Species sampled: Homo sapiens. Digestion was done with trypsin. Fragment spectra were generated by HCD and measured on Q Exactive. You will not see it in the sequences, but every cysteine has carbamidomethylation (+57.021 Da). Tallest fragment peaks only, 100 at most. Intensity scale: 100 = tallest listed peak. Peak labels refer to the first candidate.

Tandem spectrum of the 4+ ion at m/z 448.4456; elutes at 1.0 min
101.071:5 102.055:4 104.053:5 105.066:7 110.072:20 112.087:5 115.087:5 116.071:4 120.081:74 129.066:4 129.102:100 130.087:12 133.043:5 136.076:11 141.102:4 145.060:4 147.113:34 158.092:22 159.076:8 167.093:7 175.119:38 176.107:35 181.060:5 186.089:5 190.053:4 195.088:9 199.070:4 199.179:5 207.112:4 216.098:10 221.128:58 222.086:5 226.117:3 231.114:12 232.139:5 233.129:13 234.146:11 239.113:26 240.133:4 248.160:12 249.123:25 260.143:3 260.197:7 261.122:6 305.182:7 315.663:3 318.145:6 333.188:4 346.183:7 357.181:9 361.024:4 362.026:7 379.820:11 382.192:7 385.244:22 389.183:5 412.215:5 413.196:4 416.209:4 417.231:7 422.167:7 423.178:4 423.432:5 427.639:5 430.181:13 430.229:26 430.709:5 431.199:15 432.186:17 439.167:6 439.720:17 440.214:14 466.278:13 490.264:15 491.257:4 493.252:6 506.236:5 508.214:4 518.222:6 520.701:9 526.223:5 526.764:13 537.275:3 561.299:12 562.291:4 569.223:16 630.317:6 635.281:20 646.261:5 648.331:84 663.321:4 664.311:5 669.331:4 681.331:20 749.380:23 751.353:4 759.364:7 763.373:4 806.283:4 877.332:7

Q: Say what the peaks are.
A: 147.113: y1; 422.167: y3; 646.261: y5; 806.283: y6; 877.332: y7; 439.167: y7(2+); 520.701: y8(2+); 569.223: y9(2+); 379.820: y9(3+); 518.222: y13(3+); 239.113: b2; 526.223: b5; 129.102: y1-H2O; 130.087: y1-NH3; 508.214: b5-H2O; 102.055: Imm-E; 110.072: Imm-H; 133.043: Imm-C(cam); 136.076: Imm-Y

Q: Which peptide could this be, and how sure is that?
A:
1. THTGEKPYACSHCDK 99%
Probably co-isolated: FTSAGQASK [z=2] - 234.146: y2; 249.123: b2; 305.182: y3; 490.264: y5; 561.299: y6; 648.331: y7; 749.380: y8